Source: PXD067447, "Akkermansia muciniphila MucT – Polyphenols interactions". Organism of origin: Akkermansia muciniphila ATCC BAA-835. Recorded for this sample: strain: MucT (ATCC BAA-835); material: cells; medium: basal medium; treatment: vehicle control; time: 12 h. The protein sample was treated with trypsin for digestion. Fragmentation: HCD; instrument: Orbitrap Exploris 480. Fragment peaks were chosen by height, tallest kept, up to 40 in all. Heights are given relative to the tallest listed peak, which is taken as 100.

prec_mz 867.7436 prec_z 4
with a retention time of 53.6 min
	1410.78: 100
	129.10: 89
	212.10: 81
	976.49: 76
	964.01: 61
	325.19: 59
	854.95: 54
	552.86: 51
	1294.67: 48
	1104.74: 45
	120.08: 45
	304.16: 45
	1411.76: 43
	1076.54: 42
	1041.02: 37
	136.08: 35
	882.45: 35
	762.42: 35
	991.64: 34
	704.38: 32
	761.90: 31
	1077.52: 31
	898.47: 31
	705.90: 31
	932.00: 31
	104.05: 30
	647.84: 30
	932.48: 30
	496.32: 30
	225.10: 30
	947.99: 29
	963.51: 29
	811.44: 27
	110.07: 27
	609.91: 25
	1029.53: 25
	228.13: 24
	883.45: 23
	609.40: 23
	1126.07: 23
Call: LNIVKGLGPVLIVAEGWSVDLPAEVHKTLDER (strong, 90%)
Modified residues: none; Theoretical neutral mass: 3466.9188 Da; Error: +7.6 ppm; Matched intensity: 51%; Bonds covered: 15 of 31; Taxon: Akkermansia muciniphila; Order not fixed by the main ion series: L1-N2, I3-V10, P22-V25, H26-D30, E31-R32
Annotated peaks: 304.16: y2 +ER | 898.47: y7 | 1294.67: y11 | 647.84: y11++ | 704.38: y12++ +L | 761.90: y13++ +D | 811.44: y14++ +V | 854.95: y15++ +S | 947.99: y16++ +W | 976.49: y17++ +G | 1041.02: y18++ +E | 1076.54: y19++ +A | 1126.07: y20++ +V | 228.13: b2 +LN | 991.64: b10 | 496.32: b10++ | 1104.74: b11 +L | 552.86: b11++ | 609.40: b12++ +I | 325.19: int. GLGP | 110.07: imm H | 609.91: b12++ isotope